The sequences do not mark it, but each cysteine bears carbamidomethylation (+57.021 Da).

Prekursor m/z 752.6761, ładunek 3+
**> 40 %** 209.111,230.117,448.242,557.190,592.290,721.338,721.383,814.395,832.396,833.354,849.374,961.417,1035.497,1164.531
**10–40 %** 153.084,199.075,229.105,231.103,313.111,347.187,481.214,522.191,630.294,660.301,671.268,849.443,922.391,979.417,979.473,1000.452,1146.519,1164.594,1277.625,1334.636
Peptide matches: {"ENSEDIYAGIEWQEGSTEAK": "probable, 90%"}
Molecular formula: C96H142N24O39
Calculated mass: 2254.9866 Da
Mass error: +8.8 ppm
Intensity explained: 60%
Cleavages seen: 8 of 19
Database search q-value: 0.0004
Observed mass: 2255.006 Da
Order not fixed by the main ion series: E1-A8, W12-Q13, G15-S16, E18-K20
Interpreted peaks: y3 = 347.187 | y4 = 448.242 | y6 = 592.290 | y7 = 721.338 | y9 = 1035.497 | y10 = 1164.531 | y11 = 1277.625 | y12 = 1334.636 | b8 = 922.391 | b9 = 979.417 | y10-H2O = 1146.519 | y11-H2O++ = 630.294 | y15-H2O++ = 832.396 | b3-H2O = 313.111 | b5-H2O = 557.190 | b6-NH3 = 671.268 | b7-H2O = 833.354 | b9-H2O = 961.417

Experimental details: Recorded for this sample: organism: Helicobacter pylori. Digestion was done with trypsin.